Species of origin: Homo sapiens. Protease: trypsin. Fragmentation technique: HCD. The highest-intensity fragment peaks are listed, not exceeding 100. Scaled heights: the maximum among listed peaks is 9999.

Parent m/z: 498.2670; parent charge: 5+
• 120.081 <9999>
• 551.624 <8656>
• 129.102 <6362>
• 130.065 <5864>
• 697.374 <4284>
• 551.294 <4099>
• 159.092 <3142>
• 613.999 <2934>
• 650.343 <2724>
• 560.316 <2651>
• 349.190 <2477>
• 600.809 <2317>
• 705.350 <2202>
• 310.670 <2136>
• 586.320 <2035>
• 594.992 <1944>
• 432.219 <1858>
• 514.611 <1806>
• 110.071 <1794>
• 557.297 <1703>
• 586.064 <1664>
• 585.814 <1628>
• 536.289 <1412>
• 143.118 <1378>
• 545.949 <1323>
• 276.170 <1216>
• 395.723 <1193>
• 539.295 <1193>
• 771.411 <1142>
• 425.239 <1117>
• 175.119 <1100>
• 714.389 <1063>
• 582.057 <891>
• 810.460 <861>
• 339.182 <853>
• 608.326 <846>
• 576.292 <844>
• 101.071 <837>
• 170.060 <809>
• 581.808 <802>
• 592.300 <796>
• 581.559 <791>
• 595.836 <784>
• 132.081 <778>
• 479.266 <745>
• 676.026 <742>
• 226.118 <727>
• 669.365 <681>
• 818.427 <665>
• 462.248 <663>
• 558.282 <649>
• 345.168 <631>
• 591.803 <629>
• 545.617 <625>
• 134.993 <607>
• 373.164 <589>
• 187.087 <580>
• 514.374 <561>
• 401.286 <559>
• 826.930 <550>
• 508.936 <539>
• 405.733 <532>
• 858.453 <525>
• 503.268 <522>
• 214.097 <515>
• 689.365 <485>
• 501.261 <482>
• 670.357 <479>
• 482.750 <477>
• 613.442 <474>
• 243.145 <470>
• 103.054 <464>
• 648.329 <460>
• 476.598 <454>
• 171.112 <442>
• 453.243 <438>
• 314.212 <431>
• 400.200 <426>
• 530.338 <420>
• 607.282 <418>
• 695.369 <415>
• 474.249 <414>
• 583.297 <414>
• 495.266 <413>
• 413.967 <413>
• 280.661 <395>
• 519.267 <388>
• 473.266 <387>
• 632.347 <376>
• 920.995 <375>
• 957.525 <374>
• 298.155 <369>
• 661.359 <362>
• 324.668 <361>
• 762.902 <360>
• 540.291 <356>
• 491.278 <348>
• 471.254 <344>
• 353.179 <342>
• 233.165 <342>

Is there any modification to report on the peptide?
No reportable modification.

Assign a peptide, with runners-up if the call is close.
FKWWGLQNKVENFIHKQER
Confidence in the match: secure, 99%
Alternatives: -

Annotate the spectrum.
m/z 120.081: Imm-F
m/z 697.374: y5+
m/z 159.092: Imm-W
m/z 613.999: y15+++
m/z 650.343: y10++
m/z 560.316: y4+
m/z 349.190: y5++
m/z 600.809: y9++
m/z 705.350: b5+
m/z 586.320: b9-H2O++ isotope
m/z 594.992: y14+++
m/z 432.219: y3+
m/z 514.611: y12+++
m/z 110.071: Imm-H
m/z 557.297: y13+++
m/z 585.814: b9-H2O++
m/z 536.289: y8++
m/z 143.118: int(GL-CO)
m/z 276.170: b2+
m/z 771.411: y12++
m/z 175.119: y1+
m/z 714.389: y11++
m/z 810.460: y6+
m/z 101.071: Imm-Q
m/z 592.300: y9-NH3++
m/z 479.266: y7++
m/z 676.026: y16+++
m/z 818.427: b6+
m/z 462.248: b3+
m/z 558.282: int(KWWG)
m/z 345.168: int(WW-CO)
m/z 591.803: y9-H2O++
m/z 373.164: int(WW)
m/z 826.930: y13-NH3++
m/z 405.733: y6++
m/z 501.261: int(KWW)
m/z 243.145: int(NK)
m/z 648.329: b4+
m/z 476.598: y11+++
m/z 171.112: int(GL)
m/z 280.661: y4++
m/z 957.525: y7+
m/z 324.668: b4++
m/z 762.902: y12-NH3++
m/z 471.254: int(NKVE)
m/z 353.179: b5++

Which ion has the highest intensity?
Assignment for m/z 120.081: Imm-F, i.e. the immonium ion of phenylalanine.

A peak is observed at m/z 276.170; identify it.
m/z 276.170 = b2+; the first 2 residues (FK), charge 1+.